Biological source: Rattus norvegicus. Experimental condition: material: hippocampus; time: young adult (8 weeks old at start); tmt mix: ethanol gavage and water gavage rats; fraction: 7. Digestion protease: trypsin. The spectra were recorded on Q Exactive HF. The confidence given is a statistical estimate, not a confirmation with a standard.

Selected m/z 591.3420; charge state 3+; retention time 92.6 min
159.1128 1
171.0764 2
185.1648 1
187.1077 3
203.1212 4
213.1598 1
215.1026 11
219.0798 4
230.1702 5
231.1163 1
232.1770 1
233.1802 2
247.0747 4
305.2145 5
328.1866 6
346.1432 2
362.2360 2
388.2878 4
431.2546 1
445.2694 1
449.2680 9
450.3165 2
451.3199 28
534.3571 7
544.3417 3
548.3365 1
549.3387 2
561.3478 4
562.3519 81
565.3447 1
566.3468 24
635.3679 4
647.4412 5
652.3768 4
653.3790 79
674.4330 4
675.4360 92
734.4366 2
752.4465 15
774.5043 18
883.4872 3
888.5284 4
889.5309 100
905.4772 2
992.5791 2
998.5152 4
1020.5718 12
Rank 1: [TMTpro]-GSLIVDMVSDK[TMTpro]
Reliability: confident, 99%
Share of listed intensity explained: 93%
Backbone bonds with an ion: 10 of 10
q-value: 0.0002
Source protein: Glutamate receptor ionotropic, NMDA 2A (Grin2a, Q00959)
Organism: Rattus norvegicus
What each peak is:
int VS-28 159.11
int IV-28 185.16
int VS 187.11
int MV-28 203.12
int IV 213.16
int VD 215.10
int DM-28 219.08
int MV 231.12
int DM 247.07
whole tag 305.21
int IVD 328.19
int VDM 346.14
b1 362.24
b2-18 431.25
b2 449.27
y1 451.32
a3 534.36
b3-18 544.34
y2-18 548.34
b3 562.35
y2 566.35
y3-18 635.37
a4 647.44
y3 653.38
b4 675.44
y4-18 734.44
y4 752.45
b5 774.50
y5 883.49
b6 889.53
a7 992.58
y6 998.52
b7 1020.57